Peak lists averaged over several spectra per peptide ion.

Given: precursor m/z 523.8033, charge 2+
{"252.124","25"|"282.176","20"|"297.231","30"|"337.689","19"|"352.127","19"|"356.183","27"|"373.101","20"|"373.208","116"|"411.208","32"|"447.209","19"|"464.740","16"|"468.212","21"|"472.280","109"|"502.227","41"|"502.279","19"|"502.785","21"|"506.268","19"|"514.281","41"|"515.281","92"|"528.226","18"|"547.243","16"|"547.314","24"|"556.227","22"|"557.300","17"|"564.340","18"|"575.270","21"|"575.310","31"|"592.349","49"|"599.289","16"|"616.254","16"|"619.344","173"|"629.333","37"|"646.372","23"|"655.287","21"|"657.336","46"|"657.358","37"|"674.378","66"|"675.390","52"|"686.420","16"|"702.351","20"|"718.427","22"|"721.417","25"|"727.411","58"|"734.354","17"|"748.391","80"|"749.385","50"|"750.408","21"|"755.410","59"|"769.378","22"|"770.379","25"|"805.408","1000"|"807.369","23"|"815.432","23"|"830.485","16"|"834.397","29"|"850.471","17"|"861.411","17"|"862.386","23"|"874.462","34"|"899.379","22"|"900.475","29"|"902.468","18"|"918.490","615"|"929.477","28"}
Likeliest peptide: KLGEFVPTR
Certainty: secure, 99%
Next best: none close
Modifications: none | Molecular formula: C48H79N13O13 | Calculated mass: 1045.5920 Da | Cleavages seen: 6 of 8 | From protein: Small ribosomal subunit protein uS19c (rps19-A, P06588) | Protein's organism: Zea mays | Residues the ladder does not order: P7-R9
Peaks accounted for:
y4 472.280
y5 619.344
y6 748.391
y7 805.408
y8 918.490
b5 575.310
b6 674.378
b6^2 337.689
y3-17 356.183
y8-18 900.475
b3-17 282.176
b5-18 557.300
a5 547.314
precursor-17^2 515.281
b6+i 675.390
y6+i 749.385

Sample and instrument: Organism: Zea mays. Precursor fragmentation: CID.